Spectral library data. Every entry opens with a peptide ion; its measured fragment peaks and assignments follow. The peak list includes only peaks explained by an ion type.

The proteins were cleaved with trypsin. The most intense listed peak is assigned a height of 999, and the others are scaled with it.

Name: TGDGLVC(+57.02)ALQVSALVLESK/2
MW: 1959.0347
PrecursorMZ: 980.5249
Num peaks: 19
234.1409 292 y2
363.1866 281 y3
371.2292 210 int VSAL
416.2098 833 a5
426.1943 666 b5-H2O
444.2019 727 b5
525.2762 339 b6-H2O
543.2731 350 b6
575.3463 386 y5
688.4323 319 y6
759.4641 284 y7
774.3564 220 b8
846.5001 999 y8
945.5508 409 y9
1073.6104 140 y10
1114.5667 155 b11
1186.6958 427 y11
1257.7262 348 y12
1417.7872 905 y13
Confidence: 0.99